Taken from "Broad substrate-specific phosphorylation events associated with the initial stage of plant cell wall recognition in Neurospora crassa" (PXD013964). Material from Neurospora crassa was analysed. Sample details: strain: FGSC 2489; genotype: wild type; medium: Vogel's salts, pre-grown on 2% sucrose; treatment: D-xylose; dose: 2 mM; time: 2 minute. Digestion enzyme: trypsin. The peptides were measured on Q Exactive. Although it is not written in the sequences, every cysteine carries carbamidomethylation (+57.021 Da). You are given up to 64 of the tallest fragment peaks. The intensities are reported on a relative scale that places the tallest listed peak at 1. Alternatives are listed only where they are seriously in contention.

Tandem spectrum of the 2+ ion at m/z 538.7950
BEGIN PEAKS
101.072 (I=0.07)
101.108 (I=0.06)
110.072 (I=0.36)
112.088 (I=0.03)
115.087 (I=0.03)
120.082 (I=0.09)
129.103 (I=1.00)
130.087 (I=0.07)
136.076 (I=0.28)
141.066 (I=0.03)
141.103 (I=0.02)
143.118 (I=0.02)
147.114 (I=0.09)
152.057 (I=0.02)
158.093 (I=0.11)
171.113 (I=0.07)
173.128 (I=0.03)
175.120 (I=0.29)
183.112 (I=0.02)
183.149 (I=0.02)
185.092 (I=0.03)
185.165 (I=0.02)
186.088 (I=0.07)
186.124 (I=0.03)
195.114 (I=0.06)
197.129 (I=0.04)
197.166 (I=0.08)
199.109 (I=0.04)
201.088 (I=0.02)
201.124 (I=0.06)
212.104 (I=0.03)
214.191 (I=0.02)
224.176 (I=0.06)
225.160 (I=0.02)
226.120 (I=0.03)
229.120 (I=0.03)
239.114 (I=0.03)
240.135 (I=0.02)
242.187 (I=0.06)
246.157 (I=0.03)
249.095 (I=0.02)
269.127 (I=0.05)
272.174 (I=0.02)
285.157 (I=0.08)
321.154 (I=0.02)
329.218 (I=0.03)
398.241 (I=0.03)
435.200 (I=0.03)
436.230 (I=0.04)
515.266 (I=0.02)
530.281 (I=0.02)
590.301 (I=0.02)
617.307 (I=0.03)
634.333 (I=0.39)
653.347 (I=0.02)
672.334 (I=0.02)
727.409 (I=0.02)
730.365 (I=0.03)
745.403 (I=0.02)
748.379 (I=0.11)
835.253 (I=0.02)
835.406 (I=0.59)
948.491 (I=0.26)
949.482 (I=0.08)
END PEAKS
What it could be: {"KLSNPTGGFR": "firm"}
Mods: none | Monoisotopic mass: 1075.5774 Da | Bond coverage: 6 of 9 | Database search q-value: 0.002 | Organism: Neurospora crassa | Measured neutral mass: 1075.575 Da | Specificity: one end was not made by the enzyme | Stretches of unproven order: P5-T6, G7-F9
Assigned peaks: y1 175.120, y4 436.230, y6 634.333, y7 748.379, y8 835.406, y9 948.491, b2 242.187, b3 329.218, y1-NH3 158.093, y6-NH3 617.307, y7-H2O 730.365, b2-H2O 224.176, b2-NH3 225.160, a1 101.108, a2 214.191, precursor-NH3^2 530.281, int(PT-CO) 171.113, int(LS-CO) 173.128, int(LS-H2O) 183.112, int(PT) 199.109, int(LS) 201.124, int(NP) 212.104, imm. R-NH3 112.088, imm. F 120.082